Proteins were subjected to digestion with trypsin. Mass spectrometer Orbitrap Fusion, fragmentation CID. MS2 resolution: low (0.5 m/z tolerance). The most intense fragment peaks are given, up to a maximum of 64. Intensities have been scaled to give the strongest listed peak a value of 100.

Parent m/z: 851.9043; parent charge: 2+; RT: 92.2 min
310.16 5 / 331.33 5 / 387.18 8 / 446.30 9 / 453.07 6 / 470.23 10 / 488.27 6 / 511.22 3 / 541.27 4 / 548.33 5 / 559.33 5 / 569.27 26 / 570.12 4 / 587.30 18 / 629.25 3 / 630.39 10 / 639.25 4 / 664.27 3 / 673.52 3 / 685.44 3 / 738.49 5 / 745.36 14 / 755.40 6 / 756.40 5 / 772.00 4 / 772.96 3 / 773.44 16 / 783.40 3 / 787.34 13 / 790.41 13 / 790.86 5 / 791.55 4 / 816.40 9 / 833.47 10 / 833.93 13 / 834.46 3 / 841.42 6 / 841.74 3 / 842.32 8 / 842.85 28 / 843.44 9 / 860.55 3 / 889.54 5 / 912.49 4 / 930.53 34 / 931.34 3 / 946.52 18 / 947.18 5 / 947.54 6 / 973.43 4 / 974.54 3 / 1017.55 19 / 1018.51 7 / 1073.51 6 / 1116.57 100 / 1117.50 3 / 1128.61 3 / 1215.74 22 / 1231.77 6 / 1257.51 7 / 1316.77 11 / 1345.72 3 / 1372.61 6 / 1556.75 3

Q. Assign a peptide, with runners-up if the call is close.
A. C[Carbamidomethyl]PETVWNADAIDLAK (very high)

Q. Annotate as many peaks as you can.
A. y10 1116.57, y9 930.53, prec-H2O 2+ 842.85, b5-H2O 569.27, y11 1215.74, b5 587.30, b6 773.44, y7 or a6 745.36, y12 1316.77, y6 630.39, b4-H2O 470.23, y8 816.40, y4 446.30, b3 387.18, b11 1257.51, b12 1372.61, b6-H2O 755.40, b4 488.27, b9 1073.51, y3 331.33, y14 2+ 772.00, b5-H2O 13C 570.12, y9-H2O 912.49, y10 13C 1117.50, y9 13C 931.34, b14 1556.75